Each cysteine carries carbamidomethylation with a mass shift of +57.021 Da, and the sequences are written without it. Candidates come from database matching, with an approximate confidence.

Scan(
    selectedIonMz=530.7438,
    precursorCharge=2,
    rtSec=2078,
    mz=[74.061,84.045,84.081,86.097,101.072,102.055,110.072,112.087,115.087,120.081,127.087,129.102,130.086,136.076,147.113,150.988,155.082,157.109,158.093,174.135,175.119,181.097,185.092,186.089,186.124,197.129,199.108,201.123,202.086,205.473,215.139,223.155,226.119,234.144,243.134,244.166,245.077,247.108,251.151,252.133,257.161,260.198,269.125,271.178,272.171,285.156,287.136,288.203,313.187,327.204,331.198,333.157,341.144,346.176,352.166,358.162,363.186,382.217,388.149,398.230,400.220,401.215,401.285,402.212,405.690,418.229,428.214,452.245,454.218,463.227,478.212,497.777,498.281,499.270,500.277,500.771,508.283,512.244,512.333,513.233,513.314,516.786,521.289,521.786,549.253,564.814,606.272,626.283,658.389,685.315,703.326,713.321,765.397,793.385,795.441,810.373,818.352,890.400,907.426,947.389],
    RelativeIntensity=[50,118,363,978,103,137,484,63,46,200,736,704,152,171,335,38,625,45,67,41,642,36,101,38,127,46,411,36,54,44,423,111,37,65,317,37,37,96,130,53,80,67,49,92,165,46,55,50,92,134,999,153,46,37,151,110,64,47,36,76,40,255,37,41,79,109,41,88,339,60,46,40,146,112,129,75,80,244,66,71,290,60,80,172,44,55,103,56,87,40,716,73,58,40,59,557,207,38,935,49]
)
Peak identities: y1 at 147.113, y3 at 363.186, y4 at 478.212, y5 at 549.253, y6 at 606.272, y7 at 703.326, y7²⁺ at 352.166, y8 at 818.352, y9 at 947.389, b2 at 243.134, b3 at 358.162, y1-H2O at 129.102, y1-NH3 at 130.086, y7-H2O at 685.315, a2 at 215.139, internal PGA at 226.119, internal DPGA at 341.144, imm(E-H2O) at 84.045, imm(K-NH3) at 84.081, imm(L/I) at 86.097, imm(E) at 102.055
Sequence: LEDPGADSEK
Confidence: secure, 99%
Theoretical neutral mass: 1059.4720 Da; Error: +1.0 ppm; Share of listed intensity explained: 31%; Bond coverage: 8 of 9; From protein: Homeobox protein DLX-1 (DLX1, P56177); Position in protein: 101-110; Precursor neutral mass: 1059.473 Da; Order taken from the database: S8-E9

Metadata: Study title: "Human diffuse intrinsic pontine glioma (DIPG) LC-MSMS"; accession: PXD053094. Source organism: Homo sapiens. The sample: material: anti-Flag immunoprecipitate from whole-cell lysate; extract: Flag affinity pull-down, SDS-PAGE gel bands. Proteins were digested with trypsin. The fragmentation method was HCD, and the measurements were made on Q Exactive HF.